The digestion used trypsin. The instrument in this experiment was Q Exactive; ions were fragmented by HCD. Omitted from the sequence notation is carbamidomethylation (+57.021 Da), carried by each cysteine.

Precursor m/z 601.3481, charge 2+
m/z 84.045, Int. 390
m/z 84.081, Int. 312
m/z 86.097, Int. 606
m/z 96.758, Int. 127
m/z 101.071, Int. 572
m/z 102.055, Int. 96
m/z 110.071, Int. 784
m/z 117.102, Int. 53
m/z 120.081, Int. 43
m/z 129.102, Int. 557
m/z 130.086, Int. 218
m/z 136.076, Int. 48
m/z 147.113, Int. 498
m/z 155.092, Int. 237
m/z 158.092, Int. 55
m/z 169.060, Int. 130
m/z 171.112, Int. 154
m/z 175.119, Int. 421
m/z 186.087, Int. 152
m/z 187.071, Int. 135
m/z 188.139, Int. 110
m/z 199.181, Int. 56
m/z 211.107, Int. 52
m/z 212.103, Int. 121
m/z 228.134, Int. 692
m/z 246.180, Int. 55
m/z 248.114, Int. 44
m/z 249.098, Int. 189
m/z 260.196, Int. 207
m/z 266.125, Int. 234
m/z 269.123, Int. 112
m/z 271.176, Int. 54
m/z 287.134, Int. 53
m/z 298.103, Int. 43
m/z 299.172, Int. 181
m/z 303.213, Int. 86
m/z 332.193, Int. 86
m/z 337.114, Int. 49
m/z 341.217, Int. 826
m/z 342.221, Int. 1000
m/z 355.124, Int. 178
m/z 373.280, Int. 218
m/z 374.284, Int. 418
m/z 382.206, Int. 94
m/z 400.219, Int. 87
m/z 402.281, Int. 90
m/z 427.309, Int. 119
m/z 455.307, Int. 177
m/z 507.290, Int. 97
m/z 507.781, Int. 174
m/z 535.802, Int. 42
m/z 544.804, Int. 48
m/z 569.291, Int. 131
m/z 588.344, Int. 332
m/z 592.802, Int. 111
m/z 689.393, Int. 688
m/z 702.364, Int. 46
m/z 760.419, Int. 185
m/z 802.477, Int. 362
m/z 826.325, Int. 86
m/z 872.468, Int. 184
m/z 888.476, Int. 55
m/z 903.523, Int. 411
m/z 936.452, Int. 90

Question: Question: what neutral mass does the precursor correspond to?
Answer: 1200.682 Da, i.e. (m/z − 1.00728) × 2.

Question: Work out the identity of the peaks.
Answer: [(84.045, "immonium E-H2O"), (84.081, "immonium K-NH3"), (86.097, "immonium L/I"), (101.071, "immonium Q"), (102.055, "immonium E"), (158.092, "y1-NH3"), (171.112, "b2"), (175.119, "y1"), (269.123, "internal GQT-H2O"), (271.176, "a3"), (287.134, "internal GQT"), (299.172, "b3"), (303.213, "y2"), (382.206, "b4-H2O"), (400.219, "b4"), (402.281, "y3"), (507.290, "y9-H2O(2+)"), (507.781, "y9-NH3(2+)"), (535.802, "y10-H2O(2+)"), (544.804, "y10(2+)"), (588.344, "y5"), (689.393, "y6"), (802.477, "y7"), (903.523, "y8")]

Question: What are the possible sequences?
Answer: LGQTLTGEVKR (0.99)